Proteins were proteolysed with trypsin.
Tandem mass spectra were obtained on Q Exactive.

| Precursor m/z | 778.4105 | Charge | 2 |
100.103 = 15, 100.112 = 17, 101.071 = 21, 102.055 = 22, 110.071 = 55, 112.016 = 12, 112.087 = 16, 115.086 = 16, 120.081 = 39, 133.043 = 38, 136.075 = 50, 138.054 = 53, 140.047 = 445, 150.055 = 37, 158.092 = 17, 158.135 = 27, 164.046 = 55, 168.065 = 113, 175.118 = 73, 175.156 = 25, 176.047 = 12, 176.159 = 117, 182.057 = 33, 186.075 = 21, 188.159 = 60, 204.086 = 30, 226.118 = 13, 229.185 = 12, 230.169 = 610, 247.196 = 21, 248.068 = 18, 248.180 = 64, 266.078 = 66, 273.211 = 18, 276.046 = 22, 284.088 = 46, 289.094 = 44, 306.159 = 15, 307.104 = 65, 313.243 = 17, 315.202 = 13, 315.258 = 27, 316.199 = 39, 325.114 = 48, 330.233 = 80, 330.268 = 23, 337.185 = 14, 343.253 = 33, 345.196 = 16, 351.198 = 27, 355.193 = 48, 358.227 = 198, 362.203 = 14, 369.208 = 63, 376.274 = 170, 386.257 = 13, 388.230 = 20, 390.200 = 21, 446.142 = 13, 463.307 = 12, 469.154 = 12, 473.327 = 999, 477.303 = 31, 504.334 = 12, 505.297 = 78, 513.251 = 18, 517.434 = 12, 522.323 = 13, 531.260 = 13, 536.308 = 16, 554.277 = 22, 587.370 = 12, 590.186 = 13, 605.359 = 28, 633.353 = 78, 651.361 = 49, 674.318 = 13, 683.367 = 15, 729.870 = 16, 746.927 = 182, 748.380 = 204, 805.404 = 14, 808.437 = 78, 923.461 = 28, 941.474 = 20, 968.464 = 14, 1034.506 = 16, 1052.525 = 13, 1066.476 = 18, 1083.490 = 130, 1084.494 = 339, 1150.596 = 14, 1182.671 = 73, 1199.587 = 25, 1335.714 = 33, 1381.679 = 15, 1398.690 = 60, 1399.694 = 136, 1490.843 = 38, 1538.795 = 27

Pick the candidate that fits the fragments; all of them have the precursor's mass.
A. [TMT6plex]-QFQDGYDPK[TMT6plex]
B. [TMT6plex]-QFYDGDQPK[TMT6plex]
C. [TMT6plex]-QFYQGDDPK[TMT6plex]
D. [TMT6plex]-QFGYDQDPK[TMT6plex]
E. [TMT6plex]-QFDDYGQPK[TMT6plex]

Answer: A, [TMT6plex]-QFQDGYDPK[TMT6plex]. b and y ions matched to peaks: 11 for A, 5 for B, 6 for C, 6 for D and 5 for E.

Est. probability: 99%
Marked peaks: 101.071: Imm-Q, 120.081: Imm-F, 136.075: Imm-Y, 230.169: intact tag, 330.233: a_1+, 358.227: b_1+, 376.274: y_1+, 473.327: y_2+, 477.303: a_2+, 505.297: b_2+, 605.359: a_3+, 633.353: b_3+, 748.380: b_4+, 805.404: b_5+, 808.437: y_5+, 923.461: y_6+, 968.464: b_6+, 1083.490: b_7+